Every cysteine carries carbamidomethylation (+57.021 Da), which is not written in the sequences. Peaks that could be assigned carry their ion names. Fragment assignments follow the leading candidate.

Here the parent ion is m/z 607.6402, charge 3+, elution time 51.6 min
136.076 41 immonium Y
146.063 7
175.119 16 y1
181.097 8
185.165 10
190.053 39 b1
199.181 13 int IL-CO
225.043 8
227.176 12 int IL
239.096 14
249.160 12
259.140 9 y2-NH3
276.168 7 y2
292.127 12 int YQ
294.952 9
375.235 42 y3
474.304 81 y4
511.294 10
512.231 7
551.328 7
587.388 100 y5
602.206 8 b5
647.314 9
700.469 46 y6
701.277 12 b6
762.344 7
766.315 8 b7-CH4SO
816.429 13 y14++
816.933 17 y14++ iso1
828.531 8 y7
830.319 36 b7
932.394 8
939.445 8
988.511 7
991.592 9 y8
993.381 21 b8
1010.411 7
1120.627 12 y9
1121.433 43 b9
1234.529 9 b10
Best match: [Acetyl]-M[Oxidation]MSGHVEYQILVVTR
Confidence: near certain
Modified residues: acetylation on the N-terminus and oxidation on M1 | Monoisotopic mass: 1819.8961 Da | Precursor mass error: +1.5 ppm | Explained intensity: 81% | Bonds covered: 11 of 14 | Taxon: Homo sapiens | Neutral mass: 1819.899 Da

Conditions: The biological material was derived from Homo sapiens. Digestion protease: trypsin. Fragmentation was carried out by HCD.